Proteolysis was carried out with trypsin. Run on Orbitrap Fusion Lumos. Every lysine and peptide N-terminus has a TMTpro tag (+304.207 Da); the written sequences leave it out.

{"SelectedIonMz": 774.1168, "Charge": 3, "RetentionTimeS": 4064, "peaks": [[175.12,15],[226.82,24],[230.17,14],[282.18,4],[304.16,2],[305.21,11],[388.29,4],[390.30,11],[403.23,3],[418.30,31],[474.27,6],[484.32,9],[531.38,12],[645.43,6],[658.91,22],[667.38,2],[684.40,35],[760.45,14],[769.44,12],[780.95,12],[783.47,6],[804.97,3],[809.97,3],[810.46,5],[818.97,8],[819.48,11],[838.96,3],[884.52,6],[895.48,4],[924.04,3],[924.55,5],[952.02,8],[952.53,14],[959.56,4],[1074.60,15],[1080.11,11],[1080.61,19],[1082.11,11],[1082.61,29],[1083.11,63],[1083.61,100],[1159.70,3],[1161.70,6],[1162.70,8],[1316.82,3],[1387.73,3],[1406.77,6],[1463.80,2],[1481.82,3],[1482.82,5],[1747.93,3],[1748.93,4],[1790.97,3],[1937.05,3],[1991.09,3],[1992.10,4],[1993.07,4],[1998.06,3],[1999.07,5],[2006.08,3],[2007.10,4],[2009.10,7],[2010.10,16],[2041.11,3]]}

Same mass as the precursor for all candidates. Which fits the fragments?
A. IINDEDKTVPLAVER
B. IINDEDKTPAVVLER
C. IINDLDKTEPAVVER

Answer: A

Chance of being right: 99%
Annotated peaks:
mz,ion
175.12,y1
282.18,PLA internal
304.16,y2
305.21,tag ion
390.30,a1
403.23,y3
418.30,b1
474.27,y4
531.38,b2
645.43,b3
658.91,y9²⁺
667.38,y6-NH3
684.40,y6
760.45,b4
769.44,b8²⁺
780.95,y11²⁺
783.47,y7
809.97,b9-H2O²⁺
810.46,b9-NH3²⁺
818.97,b9²⁺
819.48,b9²⁺ isotope
884.52,y8
895.48,y13²⁺
924.04,b11²⁺
924.55,b11²⁺ isotope
952.02,y14²⁺
952.53,y14²⁺ isotope
959.56,b12²⁺
1316.82,y9